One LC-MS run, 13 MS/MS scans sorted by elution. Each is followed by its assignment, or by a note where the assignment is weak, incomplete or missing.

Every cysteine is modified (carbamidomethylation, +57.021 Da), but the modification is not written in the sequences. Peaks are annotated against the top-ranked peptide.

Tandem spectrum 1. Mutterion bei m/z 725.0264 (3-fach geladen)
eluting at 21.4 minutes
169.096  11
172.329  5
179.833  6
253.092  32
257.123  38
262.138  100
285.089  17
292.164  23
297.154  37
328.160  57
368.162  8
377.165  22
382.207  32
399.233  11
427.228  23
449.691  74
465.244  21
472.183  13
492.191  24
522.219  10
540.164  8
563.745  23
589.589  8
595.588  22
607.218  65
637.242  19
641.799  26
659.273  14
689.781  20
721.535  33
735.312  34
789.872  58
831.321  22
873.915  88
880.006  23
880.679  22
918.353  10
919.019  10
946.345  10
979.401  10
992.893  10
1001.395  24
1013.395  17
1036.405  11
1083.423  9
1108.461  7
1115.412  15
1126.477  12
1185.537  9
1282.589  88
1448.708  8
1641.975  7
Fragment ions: 1185.537 is y12+; 1282.589 is y13+; 641.799 is y13++; 789.872 is y16++; 873.915 is y18++; 257.123 is b3+; 328.160 is b4+; 427.228 is b5+; 399.233 is a5+; 297.154 is int PAQ; 465.244 is int PAPAQ
Assignment: AGQAVPAPAQPGPTSAASMGNHR, probable, 90%
Elemental formula: C90H145N31O30S; Bonds covered: 6 of 22; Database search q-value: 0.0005; Source protein: CobQ/CobB/MinD/ParA nucleotide binding domain-containing protein (MSMEG_0067, A0QNJ7); Position in protein: 145-167

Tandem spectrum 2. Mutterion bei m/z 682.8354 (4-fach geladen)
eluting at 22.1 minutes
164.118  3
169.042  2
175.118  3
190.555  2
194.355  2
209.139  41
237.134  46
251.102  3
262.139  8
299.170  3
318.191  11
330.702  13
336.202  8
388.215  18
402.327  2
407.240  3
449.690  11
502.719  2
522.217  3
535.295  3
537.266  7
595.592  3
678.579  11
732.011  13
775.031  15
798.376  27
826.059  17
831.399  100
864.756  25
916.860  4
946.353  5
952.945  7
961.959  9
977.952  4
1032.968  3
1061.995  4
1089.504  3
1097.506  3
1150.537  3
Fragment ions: 175.118 is y1+; 330.702 is y5++; 388.215 is y6++; 1061.995 is y18++; 1097.506 is y19++; 732.011 is y19+++; 798.376 is y21+++; 831.399 is y22+++; 237.134 is b2+; 336.202 is b3+; 407.240 is b4+; 535.295 is b5+; 952.945 is y16-NH3++; 318.191 is b3-H2O+; 209.139 is a2+; 678.579 is parent-NH3++++; 299.170 is int VAQ
Assignment: HVVAQANSPTDENGRFTEDRVMVR, probable, 90%
Elemental formula: C113H182N38O39S; Bonds covered: 8 of 23; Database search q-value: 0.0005; Source protein: DNA-directed RNA polymerase subunit beta (rpoB, P60281); Position in protein: 530-553

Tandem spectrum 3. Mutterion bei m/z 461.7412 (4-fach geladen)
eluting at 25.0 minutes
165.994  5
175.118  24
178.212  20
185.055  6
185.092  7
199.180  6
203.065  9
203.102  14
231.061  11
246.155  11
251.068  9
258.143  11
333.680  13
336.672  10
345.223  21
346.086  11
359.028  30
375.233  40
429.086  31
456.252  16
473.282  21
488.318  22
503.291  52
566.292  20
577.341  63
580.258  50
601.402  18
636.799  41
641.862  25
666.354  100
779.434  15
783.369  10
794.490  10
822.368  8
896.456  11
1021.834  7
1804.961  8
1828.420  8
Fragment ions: 175.118 is y1+; 246.155 is y2+; 345.223 is y3+; 473.282 is y4+; 566.292 is y15+++; 580.258 is b10++; 636.799 is b11++; 456.252 is y4-NH3+
Assignment: FDGRGEPREDLVQVAR, probable, 90%
Elemental formula: C78H126N26O26; Bonds covered: 7 of 15; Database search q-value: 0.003; Source protein: RNA polymerase sigma-F factor (MSMEG_1804, A0QTD8); Position in protein: 47-62
Probable second peptide in the scan: TENRGPQLILSR (3+, m/z 461.93): 375.233 is y3+; 488.318 is y4+; 601.402 is y5+; 783.369 is b7+; 896.456 is b8+

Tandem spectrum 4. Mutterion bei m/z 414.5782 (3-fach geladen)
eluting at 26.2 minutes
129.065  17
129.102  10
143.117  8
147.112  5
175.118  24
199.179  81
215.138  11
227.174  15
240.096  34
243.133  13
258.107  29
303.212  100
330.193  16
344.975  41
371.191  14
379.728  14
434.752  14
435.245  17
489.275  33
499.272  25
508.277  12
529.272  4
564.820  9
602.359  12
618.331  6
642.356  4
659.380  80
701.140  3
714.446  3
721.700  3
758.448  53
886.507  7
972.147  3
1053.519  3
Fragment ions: 175.118 is y1+; 303.212 is y2+; 489.275 is y4+; 602.359 is y5+; 659.380 is y6+; 330.193 is y6++; 758.448 is y7+; 379.728 is y7++; 886.507 is y8+; 508.277 is y9++; 564.820 is y10++; 227.174 is b2+; 642.356 is y6-NH3+; 434.752 is y8-H2O++; 435.245 is y8-NH3++; 499.272 is y9-H2O++; 199.179 is a2+; 215.138 is int LE-CO; 240.096 is int EQ-H2O; 243.133 is int LE; 258.107 is int EQ; 371.191 is int LEQ
Assignment: LLEQVGLADKR, confident, 99%
Elemental formula: C54H96N16O17; Bonds covered: 9 of 10; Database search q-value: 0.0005; Source protein: ABC transporter, ATP-binding protein (MSMEG_6309, A0R5T8); Position in protein: 134-144

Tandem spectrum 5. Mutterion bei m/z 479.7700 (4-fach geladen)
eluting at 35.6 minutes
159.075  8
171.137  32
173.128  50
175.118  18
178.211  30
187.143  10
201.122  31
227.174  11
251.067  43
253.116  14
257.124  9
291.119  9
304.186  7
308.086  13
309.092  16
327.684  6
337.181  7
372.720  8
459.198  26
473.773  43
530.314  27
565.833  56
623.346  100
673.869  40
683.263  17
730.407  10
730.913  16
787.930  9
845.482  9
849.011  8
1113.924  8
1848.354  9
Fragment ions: 175.118 is y1+; 473.773 is y8++; 530.314 is y9++; 565.833 is y10++; 623.346 is y11++; 673.869 is y12++; 730.407 is y13++; 201.122 is b2+; 173.128 is a2+; 257.124 is int AAN; 730.913 is y13++ M+1
Assignment: TVAANLTDALEGSTLKRR, probable, 90%
Elemental formula: C80H142N26O28; Bonds covered: 8 of 17; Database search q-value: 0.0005

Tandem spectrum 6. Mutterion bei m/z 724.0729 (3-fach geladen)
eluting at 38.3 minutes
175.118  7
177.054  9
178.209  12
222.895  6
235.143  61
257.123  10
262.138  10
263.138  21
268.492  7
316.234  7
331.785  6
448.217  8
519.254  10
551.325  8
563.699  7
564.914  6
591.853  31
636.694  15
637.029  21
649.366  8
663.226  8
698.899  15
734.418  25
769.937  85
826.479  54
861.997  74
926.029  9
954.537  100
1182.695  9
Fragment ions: 175.118 is y1+; 1182.695 is y12+; 591.853 is y12++; 649.366 is y13++; 698.899 is y14++; 734.418 is y15++; 769.937 is y16++; 826.479 is y17++; 861.997 is y18++; 926.029 is y19++; 954.537 is y20++; 636.694 is y20+++; 263.138 is b2+; 448.217 is b4+; 519.254 is b5+; 235.143 is a2+; 257.123 is int GQA; 637.029 is y20+++ M+1
Assignment: YVGQAIAAVDKAGAAALAPTRR, probable, 90%
Elemental formula: C95H160N30O28; Bonds covered: 10 of 21; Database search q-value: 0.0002

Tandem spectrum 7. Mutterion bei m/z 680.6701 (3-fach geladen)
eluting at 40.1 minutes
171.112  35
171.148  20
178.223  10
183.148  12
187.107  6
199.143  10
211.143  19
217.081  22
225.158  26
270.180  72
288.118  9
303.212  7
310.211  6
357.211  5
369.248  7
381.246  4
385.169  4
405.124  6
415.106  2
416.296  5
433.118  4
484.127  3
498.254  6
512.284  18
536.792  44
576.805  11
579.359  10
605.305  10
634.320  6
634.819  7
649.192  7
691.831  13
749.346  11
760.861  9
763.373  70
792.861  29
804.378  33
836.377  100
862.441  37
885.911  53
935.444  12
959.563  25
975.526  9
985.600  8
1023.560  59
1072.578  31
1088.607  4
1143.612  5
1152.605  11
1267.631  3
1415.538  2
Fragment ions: 303.212 is y2+; 416.296 is y3+; 579.359 is y4+; 1023.560 is y8+; 512.284 is y8++; 1152.605 is y9+; 576.805 is y9++; 1267.631 is y10+; 634.320 is y10++; 691.831 is y11++; 749.346 is y12++; 792.861 is y13++; 836.377 is y14++; 885.911 is y15++; 935.444 is y16++; 171.112 is b2+; 270.180 is b3+; 369.248 is b4+; 959.563 is y8-CH4SO+; 1088.607 is y9-CH4SO+; 760.861 is y13-CH4SO++; 804.378 is y14-CH4SO++; 171.148 is int VV-CO; 187.107 is int VS; 199.143 is int VV; 405.124 is int SSDD; 433.118 is int SDDD; 634.819 is y10++ M+1
Assignment: GLVVSSDDDEPVTM[Oxidation]YLRK, confident, 99%
Elemental formula: C87H142N22O32S; Bonds covered: 12 of 17; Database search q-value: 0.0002; Source protein: DNA-directed RNA polymerase subunit alpha (rpoA, A0QSL8); Position in protein: 82-99
Probable second peptide in the scan: SEAPLVGTGMELR (2+, m/z 680.35): 217.081 is b2+; 288.118 is b3+; 385.169 is b4+; 498.254 is b5+; 605.305 is y5+; 763.373 is y7+; 862.441 is y8+; 975.526 is y9+; 1072.578 is y10+; 1143.612 is y11+

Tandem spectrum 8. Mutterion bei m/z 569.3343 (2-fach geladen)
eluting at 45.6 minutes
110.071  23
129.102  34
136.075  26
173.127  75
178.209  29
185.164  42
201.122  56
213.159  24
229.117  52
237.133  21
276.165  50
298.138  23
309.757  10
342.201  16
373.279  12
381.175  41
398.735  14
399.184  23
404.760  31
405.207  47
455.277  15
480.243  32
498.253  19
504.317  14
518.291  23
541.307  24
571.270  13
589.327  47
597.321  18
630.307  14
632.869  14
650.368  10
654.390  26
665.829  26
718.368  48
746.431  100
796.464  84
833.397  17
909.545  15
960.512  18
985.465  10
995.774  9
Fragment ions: 541.307 is y5+; 796.464 is y8+; 398.735 is y8++; 909.545 is y9+; 455.277 is y9++; 229.117 is b2+; 342.201 is b3+; 129.102 is y1-H2O+; 201.122 is a2+; 110.071 is imm. H
Assignment: DLIAALGHSLK, probable, 90%
Elemental formula: C51H88N14O15; Bonds covered: 3 of 10; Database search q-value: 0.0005; Source protein: BFN domain-containing protein (MSMEG_3645, A0QYG0); Position in protein: 63-73

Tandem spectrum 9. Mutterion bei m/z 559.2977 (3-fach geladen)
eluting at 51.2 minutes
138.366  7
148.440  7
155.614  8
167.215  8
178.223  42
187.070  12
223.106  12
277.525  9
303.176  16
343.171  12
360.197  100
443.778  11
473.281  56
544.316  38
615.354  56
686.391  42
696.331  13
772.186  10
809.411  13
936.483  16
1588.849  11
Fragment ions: 303.176 is y3+; 360.197 is y4+; 473.281 is y5+; 544.316 is y6+; 615.354 is y7+; 686.391 is y8+; 936.483 is y10+; 187.070 is b2+; 343.171 is y4-NH3+; 809.411 is b9-H2O+
Assignment: GEGQALALSYAAAIGGAR, probable, 90%
Elemental formula: C72H118N22O24; Bonds covered: 8 of 17; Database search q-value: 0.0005; Source protein: Ketol-acid reductoisomerase (NADP(+)) (ilvC, A0QUX8); Position in protein: 160-177

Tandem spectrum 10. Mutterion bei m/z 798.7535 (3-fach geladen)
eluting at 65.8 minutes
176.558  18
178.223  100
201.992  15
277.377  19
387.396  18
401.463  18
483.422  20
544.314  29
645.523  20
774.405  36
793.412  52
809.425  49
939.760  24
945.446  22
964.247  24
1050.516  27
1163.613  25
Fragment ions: 544.314 is y5+; 774.405 is y7+; 1050.516 is y9+; 1163.613 is y10+; 793.412 is y14++; 809.425 is b8+
Assignment: GHTVLMAVPPDLIEFTEAANLR, possible, 60%; else something unlisted, possible, 40%

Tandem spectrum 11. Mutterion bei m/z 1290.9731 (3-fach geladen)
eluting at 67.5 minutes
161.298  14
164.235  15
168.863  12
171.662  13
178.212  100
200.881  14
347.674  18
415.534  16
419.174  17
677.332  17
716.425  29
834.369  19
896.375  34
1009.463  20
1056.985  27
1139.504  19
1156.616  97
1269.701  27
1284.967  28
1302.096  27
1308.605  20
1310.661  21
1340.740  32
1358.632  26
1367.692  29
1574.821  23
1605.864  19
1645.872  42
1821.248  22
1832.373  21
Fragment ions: 716.425 is y6+; 1156.616 is y10+; 1269.701 is y11+; 1340.740 is y12+; 1574.821 is y14+; 1645.872 is y15+; 1310.661 is y25++; 896.375 is b8+; 1009.463 is b9+; 1308.605 is b12+; 1056.985 is b20++; 1284.967 is parent-H2O+++
Assignment: ELNADSEHIEIGPSPAEADHIASFALPIDDLDLTVR, probable, 90%
Elemental formula: C169H264N44O60; Bonds covered: 11 of 35; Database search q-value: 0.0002; Source protein: DNA-directed RNA polymerase subunit alpha (rpoA, A0QSL8); Position in protein: 224-259

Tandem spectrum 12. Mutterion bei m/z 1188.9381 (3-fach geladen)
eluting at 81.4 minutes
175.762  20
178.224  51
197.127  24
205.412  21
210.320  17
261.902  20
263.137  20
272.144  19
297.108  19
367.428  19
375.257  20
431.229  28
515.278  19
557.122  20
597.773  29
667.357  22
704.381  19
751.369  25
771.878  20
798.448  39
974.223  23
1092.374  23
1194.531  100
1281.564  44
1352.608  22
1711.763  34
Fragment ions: 751.369 is y7+; 1194.531 is y12+; 597.773 is y12++; 1281.564 is y13+; 1352.608 is y14+; 798.448 is b7+; 667.357 is b6-H2O+; 197.127 is int PV; 263.137 is int YV; 431.229 is int YVAP
Assignment: WGNLLTLPVADGGLLYVAPVYASPGSSDAASSYPR, possible, 60%; else something unlisted, possible, 40%

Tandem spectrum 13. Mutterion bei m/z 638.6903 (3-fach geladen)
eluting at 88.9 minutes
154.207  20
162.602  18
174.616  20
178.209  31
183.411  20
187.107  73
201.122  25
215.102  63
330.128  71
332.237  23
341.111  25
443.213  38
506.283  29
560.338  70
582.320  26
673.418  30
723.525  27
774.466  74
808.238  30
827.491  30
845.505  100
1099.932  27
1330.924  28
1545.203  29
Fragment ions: 560.338 is y6+; 673.418 is y7+; 774.466 is y8+; 845.505 is y9+; 215.102 is b2+; 330.128 is b3+; 443.213 is b4+; 827.491 is y9-H2O+; 187.107 is a2+; 201.122 is int SL
Assignment: DVDLAGLANSLATLSGGLVK, probable, 90%
Elemental formula: C83H144N22O29; Bonds covered: 7 of 19; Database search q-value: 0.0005

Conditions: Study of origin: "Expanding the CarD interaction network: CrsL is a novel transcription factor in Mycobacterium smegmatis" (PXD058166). Organism: Mycolicibacterium smegmatis. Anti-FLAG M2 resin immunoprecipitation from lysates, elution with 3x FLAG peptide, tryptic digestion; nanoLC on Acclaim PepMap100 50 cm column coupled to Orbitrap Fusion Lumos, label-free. The sample: material: cells; genotype: CarD-FLAG; treatment: anhydrotetracycline induction; dose: 1 ng/mL anhydrotetracycline; time: stationary phase (24 h); medium: Middlebrook 7H9 with 0.2% glycerol and 0.05% Tween 80; extract: anti-FLAG immunoprecipitation eluate. Protein cleavage by trypsin. Fragment spectra were generated by HCD and measured on Orbitrap Fusion Lumos.